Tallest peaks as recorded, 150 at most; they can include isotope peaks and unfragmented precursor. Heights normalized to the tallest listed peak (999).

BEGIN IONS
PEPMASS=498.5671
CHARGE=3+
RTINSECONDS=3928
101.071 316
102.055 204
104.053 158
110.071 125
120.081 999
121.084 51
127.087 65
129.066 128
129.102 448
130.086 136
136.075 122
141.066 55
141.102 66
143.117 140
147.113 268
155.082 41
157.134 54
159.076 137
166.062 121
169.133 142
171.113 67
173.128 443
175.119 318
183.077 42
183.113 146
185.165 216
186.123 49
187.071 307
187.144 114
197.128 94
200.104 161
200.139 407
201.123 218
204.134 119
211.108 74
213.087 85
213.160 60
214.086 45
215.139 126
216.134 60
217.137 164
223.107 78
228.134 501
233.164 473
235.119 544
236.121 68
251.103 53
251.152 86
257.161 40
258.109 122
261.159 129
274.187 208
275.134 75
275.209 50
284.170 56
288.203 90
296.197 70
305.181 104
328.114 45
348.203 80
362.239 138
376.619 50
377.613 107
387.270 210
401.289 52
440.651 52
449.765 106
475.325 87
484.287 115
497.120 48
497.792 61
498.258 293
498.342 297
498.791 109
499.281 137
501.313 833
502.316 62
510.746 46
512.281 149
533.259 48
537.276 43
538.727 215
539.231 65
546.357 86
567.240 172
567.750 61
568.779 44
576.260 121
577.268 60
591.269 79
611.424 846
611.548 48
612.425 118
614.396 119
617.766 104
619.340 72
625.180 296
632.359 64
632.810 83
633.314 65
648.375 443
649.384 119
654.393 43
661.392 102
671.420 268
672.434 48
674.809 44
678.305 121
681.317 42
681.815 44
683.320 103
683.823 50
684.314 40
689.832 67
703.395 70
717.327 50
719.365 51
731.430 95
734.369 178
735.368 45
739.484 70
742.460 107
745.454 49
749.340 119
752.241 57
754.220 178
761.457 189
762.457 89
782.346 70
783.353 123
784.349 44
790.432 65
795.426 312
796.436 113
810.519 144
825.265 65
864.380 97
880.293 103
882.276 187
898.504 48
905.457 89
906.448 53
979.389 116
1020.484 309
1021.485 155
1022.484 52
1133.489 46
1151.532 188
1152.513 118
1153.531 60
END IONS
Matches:
1. GANDDQEAGINIVR plus a sodium ion in place of a proton (+21.982 Da), site not determined (fairly confident, 90%)
Measured neutral mass: 1492.679 Da
Fragment annotation: 101.07 (a2); 102.06 (Imm-E); 129.07 (b2); 175.12 (y1); 257.16 (y2-NH3); 274.19 (y2); 387.27 (y3); 484.29 (y4-NH3); 501.31 (y4); 502.32 (y4 13C); 568.78 (y10²⁺); 614.40 (y5); 654.39 (y6-NH3); 671.42 (y6); 674.81 (y12-NH3²⁺); 683.32 (y12²⁺); 683.82 (y12²⁺ 13C); 742.46 (y7); 752.24 (b7); 880.29 (b9)

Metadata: Digested with trypsin. Spectra from Orbitrap Exploris 480, fragmentation method HCD.